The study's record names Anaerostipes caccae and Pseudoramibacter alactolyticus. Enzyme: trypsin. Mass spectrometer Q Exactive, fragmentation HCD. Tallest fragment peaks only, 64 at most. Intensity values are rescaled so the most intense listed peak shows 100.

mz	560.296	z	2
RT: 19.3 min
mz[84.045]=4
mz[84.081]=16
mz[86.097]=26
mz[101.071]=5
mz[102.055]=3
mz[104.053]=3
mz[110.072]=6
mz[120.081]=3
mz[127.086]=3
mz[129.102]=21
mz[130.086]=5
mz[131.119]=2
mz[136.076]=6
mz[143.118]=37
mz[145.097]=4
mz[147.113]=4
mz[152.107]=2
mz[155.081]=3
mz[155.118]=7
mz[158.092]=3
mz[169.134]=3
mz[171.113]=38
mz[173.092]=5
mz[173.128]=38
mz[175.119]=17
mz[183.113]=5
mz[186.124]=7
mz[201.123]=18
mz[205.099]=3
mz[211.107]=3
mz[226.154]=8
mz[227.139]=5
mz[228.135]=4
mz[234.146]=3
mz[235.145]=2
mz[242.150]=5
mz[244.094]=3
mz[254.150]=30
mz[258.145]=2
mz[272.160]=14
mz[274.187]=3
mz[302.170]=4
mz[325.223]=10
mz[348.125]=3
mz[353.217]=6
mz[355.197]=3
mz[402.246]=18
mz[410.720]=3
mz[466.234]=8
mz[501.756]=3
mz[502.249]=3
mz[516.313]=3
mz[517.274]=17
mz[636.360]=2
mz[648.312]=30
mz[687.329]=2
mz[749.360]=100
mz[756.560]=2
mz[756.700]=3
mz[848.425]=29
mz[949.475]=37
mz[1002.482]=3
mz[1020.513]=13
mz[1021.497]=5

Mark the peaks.
84.045 -> immonium Q-NH3 | 101.071 -> immonium Q | 104.053 -> immonium M | 143.118 -> a2 | 145.097 -> internal-AT-CO | 155.081 -> internal-AT-H2O | 158.092 -> y1-NH3 | 171.113 -> b2 | 173.092 -> internal-AT | 173.128 -> internal-TV-CO | 175.119 -> y1 | 183.113 -> internal-TV-H2O | 201.123 -> internal-TV | 228.135 -> internal-QV | 244.094 -> internal-DQ | 254.150 -> b3-H2O | 272.160 -> b3 | 274.187 -> y2 | 302.170 -> internal-TVT | 353.217 -> b4-H2O | 402.246 -> y3 | 466.234 -> y8-H2O++ | 501.756 -> y9-H2O++ | 502.249 -> y9-NH3++ | 517.274 -> y4 | 648.312 -> y5 | 749.360 -> y6 | 848.425 -> y7 | 949.475 -> y8 | 1020.513 -> y9

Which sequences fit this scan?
{"VATVTMDQVR": "99%"}

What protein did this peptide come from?
Large ribosomal subunit protein uL11 (rplK, E6MHT1, Pseudoramibacter alactolyticus), residues 97 to 106.

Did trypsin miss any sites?
No missed sites.